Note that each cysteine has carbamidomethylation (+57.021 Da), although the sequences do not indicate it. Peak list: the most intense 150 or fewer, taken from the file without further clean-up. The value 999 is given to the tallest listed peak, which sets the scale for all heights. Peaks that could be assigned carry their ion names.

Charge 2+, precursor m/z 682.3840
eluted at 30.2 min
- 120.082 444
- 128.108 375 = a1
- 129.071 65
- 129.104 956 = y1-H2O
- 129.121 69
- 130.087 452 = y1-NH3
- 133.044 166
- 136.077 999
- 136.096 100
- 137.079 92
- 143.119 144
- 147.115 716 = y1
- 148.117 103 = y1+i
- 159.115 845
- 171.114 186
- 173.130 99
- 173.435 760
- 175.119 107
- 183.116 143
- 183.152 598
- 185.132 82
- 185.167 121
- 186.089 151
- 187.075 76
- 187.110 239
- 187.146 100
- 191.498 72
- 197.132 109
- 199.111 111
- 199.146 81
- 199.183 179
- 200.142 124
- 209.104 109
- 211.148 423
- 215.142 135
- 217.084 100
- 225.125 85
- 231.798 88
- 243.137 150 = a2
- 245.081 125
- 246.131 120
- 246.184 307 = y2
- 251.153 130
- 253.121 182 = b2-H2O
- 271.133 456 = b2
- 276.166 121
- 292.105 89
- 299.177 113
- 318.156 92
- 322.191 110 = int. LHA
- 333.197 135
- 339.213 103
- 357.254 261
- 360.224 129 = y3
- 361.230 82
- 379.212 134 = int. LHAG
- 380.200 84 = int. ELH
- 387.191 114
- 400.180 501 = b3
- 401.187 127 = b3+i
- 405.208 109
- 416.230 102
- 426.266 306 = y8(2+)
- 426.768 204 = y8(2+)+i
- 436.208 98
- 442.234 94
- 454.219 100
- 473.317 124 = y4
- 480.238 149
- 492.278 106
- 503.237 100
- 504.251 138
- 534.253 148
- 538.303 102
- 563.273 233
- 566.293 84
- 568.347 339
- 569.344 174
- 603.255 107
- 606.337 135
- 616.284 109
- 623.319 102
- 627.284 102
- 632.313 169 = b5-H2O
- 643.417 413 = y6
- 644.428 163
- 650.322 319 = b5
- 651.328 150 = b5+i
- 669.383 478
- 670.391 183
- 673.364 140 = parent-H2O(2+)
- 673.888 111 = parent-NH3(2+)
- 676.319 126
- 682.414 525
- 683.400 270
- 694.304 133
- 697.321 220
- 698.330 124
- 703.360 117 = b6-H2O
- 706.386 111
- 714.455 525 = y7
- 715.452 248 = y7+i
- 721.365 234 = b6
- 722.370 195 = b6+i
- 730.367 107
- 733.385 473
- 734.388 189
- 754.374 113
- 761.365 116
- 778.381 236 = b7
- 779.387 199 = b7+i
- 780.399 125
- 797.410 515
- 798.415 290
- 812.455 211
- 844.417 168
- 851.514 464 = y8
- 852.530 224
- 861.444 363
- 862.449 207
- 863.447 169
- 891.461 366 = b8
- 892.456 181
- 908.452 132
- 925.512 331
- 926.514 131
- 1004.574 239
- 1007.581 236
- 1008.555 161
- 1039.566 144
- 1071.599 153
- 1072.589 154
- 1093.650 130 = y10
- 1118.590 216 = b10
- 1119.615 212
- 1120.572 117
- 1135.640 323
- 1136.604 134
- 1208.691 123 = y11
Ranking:
1. [+42.0106]-LDELHAGILNVK - 0.85
2. anything else - 0.15
Elemental formula: C61H102N16O19
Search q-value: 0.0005
Protein match: DegT/DnrJ/EryC1/StrS aminotransferase family protein (degT, D5RFH1)
Location: 268-279
Species: Fusobacterium nucleatum

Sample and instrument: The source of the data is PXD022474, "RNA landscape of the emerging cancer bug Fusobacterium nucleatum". Sampled organism(s): Fusobacterium nucleatum subsp. nucleatum ATCC 23726. Conditions of this sample: strain: ATCC 23726. Digest: trypsin. Note that the data were acquired on Orbitrap Fusion with HCD fragmentation.